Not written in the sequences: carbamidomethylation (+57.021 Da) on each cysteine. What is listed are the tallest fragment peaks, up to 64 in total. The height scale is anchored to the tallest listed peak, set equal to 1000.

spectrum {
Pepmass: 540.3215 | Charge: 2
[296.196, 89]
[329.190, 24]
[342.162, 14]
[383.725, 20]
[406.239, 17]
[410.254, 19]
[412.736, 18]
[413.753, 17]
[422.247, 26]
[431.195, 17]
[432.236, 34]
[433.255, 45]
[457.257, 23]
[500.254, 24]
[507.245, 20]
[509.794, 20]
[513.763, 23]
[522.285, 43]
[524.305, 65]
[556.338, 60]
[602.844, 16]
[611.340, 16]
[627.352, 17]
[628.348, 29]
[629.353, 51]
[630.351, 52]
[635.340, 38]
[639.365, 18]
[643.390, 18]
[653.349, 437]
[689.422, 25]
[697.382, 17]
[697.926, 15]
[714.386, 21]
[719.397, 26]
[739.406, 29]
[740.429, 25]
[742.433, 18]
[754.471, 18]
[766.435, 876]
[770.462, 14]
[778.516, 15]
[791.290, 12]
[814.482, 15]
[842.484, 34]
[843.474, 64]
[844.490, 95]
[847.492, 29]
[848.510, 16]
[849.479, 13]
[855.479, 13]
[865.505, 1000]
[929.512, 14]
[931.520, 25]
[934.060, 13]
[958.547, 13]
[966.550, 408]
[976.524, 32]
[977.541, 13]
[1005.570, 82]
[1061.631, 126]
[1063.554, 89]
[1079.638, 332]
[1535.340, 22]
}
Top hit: LTVLEK[hydroxyisobutyryl]YK (moderate); or LTVLEKYK[hydroxyisobutyryl] (very low)
The doubt is over which residue is modified.
From protein: Long-chain-fatty-acid--CoA ligase ACSBG1 (Acsbg1, Q99PU5)
Measured neutral mass: 1078.628 Da
Assigned peaks (first sequence): y3 = 524.305; y4 = 653.349; y5 = 766.435; y5++ = 383.725; y6 = 865.505; y6++ = 433.255; y7 = 966.550; b5 = 556.338; b6 = 770.462; y4-H2O = 635.340; y6-H2O = 847.492; b3-H2O = 296.196; p = 1079.638; int EK[hydroxyisobutyryl]Y = 507.245

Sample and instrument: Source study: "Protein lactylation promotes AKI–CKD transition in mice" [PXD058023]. Organism: Mus musculus. Sample details: material: kidney. Proteolysis was carried out with trypsin. Acquisition instrument: timsTOF Pro. The software merged each recognised isotope cluster into one peak at charge 1.